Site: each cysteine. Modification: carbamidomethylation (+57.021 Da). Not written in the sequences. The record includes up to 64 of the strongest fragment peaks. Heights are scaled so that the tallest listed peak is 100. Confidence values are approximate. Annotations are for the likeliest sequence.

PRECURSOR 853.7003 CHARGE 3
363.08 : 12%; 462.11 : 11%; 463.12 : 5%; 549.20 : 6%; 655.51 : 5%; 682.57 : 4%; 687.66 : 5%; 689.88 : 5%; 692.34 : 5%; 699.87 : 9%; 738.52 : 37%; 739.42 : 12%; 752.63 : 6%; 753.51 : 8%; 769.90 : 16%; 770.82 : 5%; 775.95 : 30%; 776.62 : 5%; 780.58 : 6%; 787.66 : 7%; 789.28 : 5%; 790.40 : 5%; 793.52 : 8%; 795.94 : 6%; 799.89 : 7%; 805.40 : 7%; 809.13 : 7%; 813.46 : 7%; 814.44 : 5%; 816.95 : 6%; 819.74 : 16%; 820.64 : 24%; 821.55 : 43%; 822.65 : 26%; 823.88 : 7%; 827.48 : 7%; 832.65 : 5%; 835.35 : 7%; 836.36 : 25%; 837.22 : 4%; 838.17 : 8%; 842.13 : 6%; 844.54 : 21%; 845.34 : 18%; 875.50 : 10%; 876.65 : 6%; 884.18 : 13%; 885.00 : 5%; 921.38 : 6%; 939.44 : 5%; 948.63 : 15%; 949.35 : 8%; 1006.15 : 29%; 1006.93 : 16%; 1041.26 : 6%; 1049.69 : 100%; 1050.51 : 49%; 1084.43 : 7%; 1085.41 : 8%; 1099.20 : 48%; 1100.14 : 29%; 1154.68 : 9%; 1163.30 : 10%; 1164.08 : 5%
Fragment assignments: 689.88 -> y12++; 738.52 -> y13++ +P; 819.74 -> y14++ +Y; 884.18 -> y15++ +Q; 948.63 -> y16++ +E; 1006.15 -> y17++ +D; 1049.69 -> y18++ +S; 1099.20 -> y19++ +V; 1163.30 -> y20++ +Q; 775.95 -> y20+++; 363.08 -> b3+ +SFQ; 462.11 -> b4+ +V; 549.20 -> b5+ +S; 793.52 -> b7+ +DE; 921.38 -> b8+ +Q; 1084.43 -> b9+ +Y
Peptide call: SFQVSDEQYPDATDEDLTSHM(ox)K (0.90)
PTMs: oxidation on M21
Precursor error: +1.4 ppm
Share of listed intensity explained: 41%
Backbone bonds with an ion: 9 of 21
Source protein: Osteopontin (Spp1, P10923)
Residues: 158-179
Protein's organism: Mus musculus
Observed mass: 2558.079 Da
Order taken from the database: S1-F2, D11-K22

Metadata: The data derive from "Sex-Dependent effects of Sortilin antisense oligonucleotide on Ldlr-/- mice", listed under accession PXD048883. Organism: Mus musculus. The sample: material: aortic arch; genotype: Ldlr knockout; medium: high-fat diet; time: 15 weeks of treatment; treatment: control antisense oligonucleotide (ASO-CT). The protease here was trypsin. Fragmentation was carried out by CID, with Orbitrap Fusion Lumos as the instrument. Fragment masses are of low resolution, good to about 0.5 m/z.